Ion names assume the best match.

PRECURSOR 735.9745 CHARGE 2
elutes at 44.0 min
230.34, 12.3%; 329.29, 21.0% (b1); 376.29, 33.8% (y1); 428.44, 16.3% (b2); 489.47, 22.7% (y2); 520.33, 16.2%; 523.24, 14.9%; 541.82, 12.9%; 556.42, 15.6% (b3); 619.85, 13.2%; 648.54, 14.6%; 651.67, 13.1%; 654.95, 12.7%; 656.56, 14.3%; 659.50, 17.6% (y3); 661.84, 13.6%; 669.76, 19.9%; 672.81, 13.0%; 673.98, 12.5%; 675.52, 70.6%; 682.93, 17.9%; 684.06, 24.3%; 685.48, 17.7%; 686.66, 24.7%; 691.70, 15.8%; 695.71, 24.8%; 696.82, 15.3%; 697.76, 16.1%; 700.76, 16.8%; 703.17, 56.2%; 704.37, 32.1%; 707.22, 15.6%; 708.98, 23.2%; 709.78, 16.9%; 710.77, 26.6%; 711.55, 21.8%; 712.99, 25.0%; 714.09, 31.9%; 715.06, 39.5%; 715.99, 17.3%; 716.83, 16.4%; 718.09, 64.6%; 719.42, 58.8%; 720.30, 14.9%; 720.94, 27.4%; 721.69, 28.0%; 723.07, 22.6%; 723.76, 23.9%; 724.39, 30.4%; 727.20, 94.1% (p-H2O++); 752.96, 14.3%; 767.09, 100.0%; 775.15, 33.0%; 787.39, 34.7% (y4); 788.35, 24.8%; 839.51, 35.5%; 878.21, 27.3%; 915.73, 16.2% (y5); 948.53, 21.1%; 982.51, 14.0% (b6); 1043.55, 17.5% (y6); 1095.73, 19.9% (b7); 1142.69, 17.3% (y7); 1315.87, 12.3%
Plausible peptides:
1. (tmt)-VVQQQK(ac)LK(tmt), high
Mods: a TMT 6/10/11-plex tag on the N-terminus, acetylation on K6 and a TMT 6/10/11-plex tag on K8 | Molecular formula: C61[13C]8H121N15[15N]2O17 | Error: +0.6 ppm | Protein's organism: Homo sapiens | Precursor neutral mass: 1469.934 Da

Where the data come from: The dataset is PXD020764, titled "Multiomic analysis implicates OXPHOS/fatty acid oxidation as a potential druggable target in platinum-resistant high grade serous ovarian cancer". Material from Homo sapiens was analysed. Paired high grade serous ovarian cancer cell lines taken from three patients before and after acquiring platinum resistance were treated with carboplatin (8 and 24 hours) or vehicle, in biological triplicate, and profiled by multiomics to find pathways linked to resistance. These runs are the acetylome of the cell lines, multiplexed as six TMT-10plex groups, each with a pooled bridge channel. Digestion was done with trypsin. Spectra were recorded on Orbitrap Fusion using CID fragmentation. Fragment masses are of low resolution, good to about 0.5 m/z.